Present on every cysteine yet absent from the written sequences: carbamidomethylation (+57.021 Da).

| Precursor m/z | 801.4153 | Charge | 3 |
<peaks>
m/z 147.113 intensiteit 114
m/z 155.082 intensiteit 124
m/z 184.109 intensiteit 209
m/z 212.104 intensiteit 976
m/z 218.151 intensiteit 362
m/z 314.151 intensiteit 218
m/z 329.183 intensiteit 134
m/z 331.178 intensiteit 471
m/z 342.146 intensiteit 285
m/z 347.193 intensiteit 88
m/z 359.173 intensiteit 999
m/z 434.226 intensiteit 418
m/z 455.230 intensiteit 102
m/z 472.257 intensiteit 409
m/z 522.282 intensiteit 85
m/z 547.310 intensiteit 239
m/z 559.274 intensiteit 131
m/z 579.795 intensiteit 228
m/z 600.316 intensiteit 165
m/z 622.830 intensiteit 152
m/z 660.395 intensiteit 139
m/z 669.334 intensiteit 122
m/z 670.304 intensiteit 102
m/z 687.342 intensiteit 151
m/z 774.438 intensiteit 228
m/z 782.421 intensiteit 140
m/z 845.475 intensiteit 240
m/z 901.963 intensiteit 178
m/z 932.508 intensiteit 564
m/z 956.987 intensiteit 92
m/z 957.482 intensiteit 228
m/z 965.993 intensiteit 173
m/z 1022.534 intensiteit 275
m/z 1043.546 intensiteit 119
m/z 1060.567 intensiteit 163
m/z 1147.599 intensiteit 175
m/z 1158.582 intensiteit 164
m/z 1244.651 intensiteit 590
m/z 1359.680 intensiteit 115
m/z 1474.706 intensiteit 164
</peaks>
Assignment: (pyro)-QLTPLPPSAPTSADDNIKTPAER (weak, 60%); none of these (weak, 40%)
Precursor neutral mass: 2401.224 Da
Peak annotations:
<peaks>
m/z 147.113 intensiteit 114 (unassigned)
m/z 155.082 intensiteit 124 (unassigned)
m/z 184.109 intensiteit 209 (unassigned)
m/z 212.104 intensiteit 976 (unassigned)
m/z 218.151 intensiteit 362 (unassigned)
m/z 314.151 intensiteit 218 (unassigned)
m/z 329.183 intensiteit 134 (unassigned)
m/z 331.178 intensiteit 471 (unassigned)
m/z 342.146 intensiteit 285 (unassigned)
m/z 347.193 intensiteit 88 (unassigned)
m/z 359.173 intensiteit 999 (unassigned)
m/z 434.226 intensiteit 418 (unassigned)
m/z 455.230 intensiteit 102 (y4-NH3)
m/z 472.257 intensiteit 409 (y4)
m/z 522.282 intensiteit 85 (y9++)
m/z 547.310 intensiteit 239 (unassigned)
m/z 559.274 intensiteit 131 (unassigned)
m/z 579.795 intensiteit 228 (y10++)
m/z 600.316 intensiteit 165 (unassigned)
m/z 622.830 intensiteit 152 (unassigned)
m/z 660.395 intensiteit 139 (unassigned)
m/z 669.334 intensiteit 122 (unassigned)
m/z 670.304 intensiteit 102 (unassigned)
m/z 687.342 intensiteit 151 (unassigned)
m/z 774.438 intensiteit 228 (unassigned)
m/z 782.421 intensiteit 140 (unassigned)
m/z 845.475 intensiteit 240 (unassigned)
m/z 901.963 intensiteit 178 (unassigned)
m/z 932.508 intensiteit 564 (unassigned)
m/z 956.987 intensiteit 92 (b19-H2O++)
m/z 957.482 intensiteit 228 (b19-NH3++)
m/z 965.993 intensiteit 173 (b19++)
m/z 1022.534 intensiteit 275 (unassigned)
m/z 1043.546 intensiteit 119 (y9)
m/z 1060.567 intensiteit 163 (unassigned)
m/z 1147.599 intensiteit 175 (unassigned)
m/z 1158.582 intensiteit 164 (y10)
m/z 1244.651 intensiteit 590 (b13)
m/z 1359.680 intensiteit 115 (b14)
m/z 1474.706 intensiteit 164 (b15)
</peaks>

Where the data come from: The sample is from Homo sapiens. Proteins were digested with trypsin. Precursors were fragmented using HCD; instrument: Q Exactive HF.